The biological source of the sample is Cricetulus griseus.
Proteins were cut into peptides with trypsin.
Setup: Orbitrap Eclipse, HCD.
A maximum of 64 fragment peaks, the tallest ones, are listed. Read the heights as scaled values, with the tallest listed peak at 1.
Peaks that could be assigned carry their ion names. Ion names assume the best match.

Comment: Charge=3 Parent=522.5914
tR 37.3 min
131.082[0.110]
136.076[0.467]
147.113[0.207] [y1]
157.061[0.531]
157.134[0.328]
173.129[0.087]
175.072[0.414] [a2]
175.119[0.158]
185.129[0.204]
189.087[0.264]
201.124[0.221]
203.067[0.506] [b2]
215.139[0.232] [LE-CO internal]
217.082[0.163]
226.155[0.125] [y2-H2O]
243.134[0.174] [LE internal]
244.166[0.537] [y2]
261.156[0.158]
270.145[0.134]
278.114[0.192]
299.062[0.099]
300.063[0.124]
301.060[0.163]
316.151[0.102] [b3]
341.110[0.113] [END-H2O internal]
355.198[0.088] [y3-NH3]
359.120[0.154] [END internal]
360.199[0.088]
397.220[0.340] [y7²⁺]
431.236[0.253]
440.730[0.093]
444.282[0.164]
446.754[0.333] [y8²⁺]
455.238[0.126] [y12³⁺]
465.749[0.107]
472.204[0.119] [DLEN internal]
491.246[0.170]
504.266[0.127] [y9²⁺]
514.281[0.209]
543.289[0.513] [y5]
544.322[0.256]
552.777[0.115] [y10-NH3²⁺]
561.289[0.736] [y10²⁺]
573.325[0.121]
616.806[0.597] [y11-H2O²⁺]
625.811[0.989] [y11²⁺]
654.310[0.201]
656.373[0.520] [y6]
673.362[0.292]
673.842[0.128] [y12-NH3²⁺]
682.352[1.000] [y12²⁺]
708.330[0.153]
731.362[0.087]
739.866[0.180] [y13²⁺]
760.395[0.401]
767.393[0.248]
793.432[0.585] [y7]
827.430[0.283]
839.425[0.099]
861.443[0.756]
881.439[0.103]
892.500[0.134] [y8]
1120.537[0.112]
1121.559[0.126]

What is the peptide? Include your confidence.
#1 SDLENDVHLGNQPK - confident
Likely also present: ALTSELANAR, 2+, precursor 523.29. Ions: y1 175.119, b2 185.129, y3 360.199, y4 431.236, y5 544.322, y6 673.362, y7 760.395, y8 861.443